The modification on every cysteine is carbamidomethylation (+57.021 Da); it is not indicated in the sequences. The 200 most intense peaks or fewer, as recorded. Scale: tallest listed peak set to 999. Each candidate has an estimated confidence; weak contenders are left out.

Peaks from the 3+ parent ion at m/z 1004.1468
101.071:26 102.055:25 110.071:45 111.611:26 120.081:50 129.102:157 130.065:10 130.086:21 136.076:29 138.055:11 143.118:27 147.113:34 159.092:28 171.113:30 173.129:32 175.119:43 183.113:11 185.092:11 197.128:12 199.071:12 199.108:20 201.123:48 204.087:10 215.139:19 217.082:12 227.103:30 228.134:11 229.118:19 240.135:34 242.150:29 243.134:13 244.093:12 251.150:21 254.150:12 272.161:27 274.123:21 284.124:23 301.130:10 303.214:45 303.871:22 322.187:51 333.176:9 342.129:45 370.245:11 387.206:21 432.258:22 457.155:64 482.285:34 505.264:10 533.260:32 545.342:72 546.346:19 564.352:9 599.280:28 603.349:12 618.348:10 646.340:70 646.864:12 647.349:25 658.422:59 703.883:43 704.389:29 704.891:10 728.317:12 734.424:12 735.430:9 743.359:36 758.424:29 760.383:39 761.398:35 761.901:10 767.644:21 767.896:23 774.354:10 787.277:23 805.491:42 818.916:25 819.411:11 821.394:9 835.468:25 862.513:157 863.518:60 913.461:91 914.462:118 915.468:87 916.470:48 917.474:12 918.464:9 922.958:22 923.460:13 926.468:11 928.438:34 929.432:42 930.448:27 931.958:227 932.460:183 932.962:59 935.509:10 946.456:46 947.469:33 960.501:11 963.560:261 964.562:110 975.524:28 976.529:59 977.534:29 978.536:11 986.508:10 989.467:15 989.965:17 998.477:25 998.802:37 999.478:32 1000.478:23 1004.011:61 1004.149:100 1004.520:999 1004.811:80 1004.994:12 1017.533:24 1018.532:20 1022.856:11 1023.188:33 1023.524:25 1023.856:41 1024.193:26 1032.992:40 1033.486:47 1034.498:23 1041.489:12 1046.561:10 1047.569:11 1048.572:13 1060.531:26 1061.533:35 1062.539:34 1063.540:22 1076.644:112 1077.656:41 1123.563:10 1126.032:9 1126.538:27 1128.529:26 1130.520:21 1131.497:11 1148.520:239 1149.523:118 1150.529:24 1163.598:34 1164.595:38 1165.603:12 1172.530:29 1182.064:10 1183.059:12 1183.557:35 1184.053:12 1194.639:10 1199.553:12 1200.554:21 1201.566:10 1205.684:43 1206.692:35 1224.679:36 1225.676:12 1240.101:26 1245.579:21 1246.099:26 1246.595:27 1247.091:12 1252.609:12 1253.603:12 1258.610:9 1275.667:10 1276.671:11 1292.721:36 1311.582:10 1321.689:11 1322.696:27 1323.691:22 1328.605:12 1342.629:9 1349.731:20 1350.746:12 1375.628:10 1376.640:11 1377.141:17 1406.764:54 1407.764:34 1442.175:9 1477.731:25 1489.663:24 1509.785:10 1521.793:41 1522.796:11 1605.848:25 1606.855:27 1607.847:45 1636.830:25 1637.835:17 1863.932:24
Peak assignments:
  147.113 y1
  303.214 y2
  432.258 y3
  545.342 y4
  658.422 y5
  805.491 y6
  862.513 y7
  963.560 y8
  482.285 y8++
  1076.644 y9
  1205.684 y10
  603.349 y10++
  1292.721 y11
  646.864 y11++
  1349.731 y12
  1406.764 y13
  703.883 y13++
  1521.793 y14
  761.398 y14++
  1636.830 y15
  818.916 y15++
  931.958 y17++
  989.467 y18++
  1032.992 y19++
  1126.032 y20++
  1183.059 y21++
  533.260 b4
  646.340 b5
  760.383 b6
  946.456 b7
  1148.520 b9
  1245.579 b10
  129.102 y1-H2O
  130.086 y1-NH3
  922.958 y17-H2O++
  743.359 b6-NH3
  929.432 b7-NH3
  1130.520 b9-H2O
  1131.497 b9-NH3
  505.264 a4
  618.348 a5
  918.464 a7
  998.477 p-NH3+++
  1004.149 p+++
  197.128 internal IT-H2O
  199.071 internal SE-H2O
  199.108 internal PE-CO
  215.139 internal IT
  217.082 internal SE
  227.103 internal PE
  228.134 internal LN
  243.134 internal EI
  254.150 internal ITG-H2O
  272.161 internal ITG
  274.123 internal CL
  301.130 internal NW
  342.129 internal DPE
  387.206 internal CLL
  457.155 internal DPED
  102.055 E immonium
  120.081 F immonium
  159.092 W immonium
  546.346 y4 isotope
  647.349 b5 isotope
  704.389 y13++ isotope
  704.891 y13++ 2nd isotope
  761.901 y14++ isotope
  819.411 y15++ isotope
  863.518 y7 isotope
  923.460 y17-H2O++ isotope
  932.460 y17++ isotope
  932.962 y17++ 2nd isotope
  964.562 y8 isotope
  989.965 y18++ isotope
  1033.486 y19++ isotope
  1077.656 y9 isotope
  1149.523 b9 isotope
  1150.529 b9 2nd isotope
  1206.692 y10 isotope
  1350.746 y12 isotope
  1407.764 y13 isotope
  1522.796 y14 isotope
  1637.835 y15 isotope
Candidate sequences: {"KMCLLNWSDPEDDGGSEITGFIIERK": "almost certain"}
Elemental formula: C130H204N34O44S2
Monoisotopic mass: 3009.4212 Da
Precursor mass error: -0.9 ppm
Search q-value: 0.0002
From protein: Titin (TTN, Q8WZ42)
Residues: 16138-16163
Neutral mass: 3009.419 Da
Stretches of unproven order: K1-L4

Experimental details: Sample from Homo sapiens. Recorded for this sample: material: right atrium biopsy; clinical group: mitral valve regurgitation; fraction: 3. The digest was prepared with trypsin. Instrument = Q Exactive; fragmentation = HCD.